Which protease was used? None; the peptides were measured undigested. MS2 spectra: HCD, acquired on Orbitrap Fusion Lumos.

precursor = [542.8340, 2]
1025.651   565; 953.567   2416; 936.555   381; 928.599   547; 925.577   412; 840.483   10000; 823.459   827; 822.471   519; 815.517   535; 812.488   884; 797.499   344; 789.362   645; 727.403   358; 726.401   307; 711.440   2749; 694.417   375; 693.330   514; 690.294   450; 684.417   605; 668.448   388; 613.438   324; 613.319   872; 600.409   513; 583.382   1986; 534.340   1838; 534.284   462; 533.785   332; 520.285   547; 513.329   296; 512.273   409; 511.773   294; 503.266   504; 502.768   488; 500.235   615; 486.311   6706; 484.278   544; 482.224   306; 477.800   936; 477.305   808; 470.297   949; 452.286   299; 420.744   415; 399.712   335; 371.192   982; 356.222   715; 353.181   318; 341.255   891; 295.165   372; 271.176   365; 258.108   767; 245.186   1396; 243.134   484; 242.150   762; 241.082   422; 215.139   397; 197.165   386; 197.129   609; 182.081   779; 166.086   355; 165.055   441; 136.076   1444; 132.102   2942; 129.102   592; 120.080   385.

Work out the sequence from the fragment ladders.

Precursor (2+) at m/z 542.8340: neutral mass 1083.653 Da.

The b series goes from the N-terminus, and its starting value is a proton (1.007):
b(n) 341.255: +340.248 = a gap (residues unknown)
b(n) 470.297: +129.042 = E
b(n) 583.382: +113.085 = L/I
b(n) 711.440: +128.058 = Q
b(n) 840.483: +129.043 = E
b(n) 953.567: +113.084 = L/I
The last b ion falls 113.08 short of MH+ minus water, which corresponds to L/I

Sequence with mass gaps: {340.248}ELQELL. L stands for leucine or isoleucine, which have the same mass.

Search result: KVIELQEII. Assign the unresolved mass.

Gap 340.248 -> KVI (340.247)
Calculated mass 1083.654 Da; observed 1083.653 Da.

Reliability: very strong
Identified fragments: y(1) at 132.102, y(2) at 245.186, b(3) at 341.255, b(4) at 470.297, b(5) at 583.382, b(6) at 711.440, b(6)^2+ at 356.222, b(7) at 840.483, b(7)^2+ at 420.744, b(8) at 953.567, y(4)-H2O at 484.278, y(6)-H2O at 726.401, b(4)-H2O at 452.286, b(6)-NH3 at 694.417, b(7)-H2O at 822.471, b(7)-NH3 at 823.459, a(7) at 812.488, a(8) at 925.577, int. IE-CO at 215.139, int. LQ at 242.150, int. IE at 243.134, int. QE at 258.108, int. ELQ-H2O at 353.181, int. ELQ at 371.192, int. ELQE at 500.235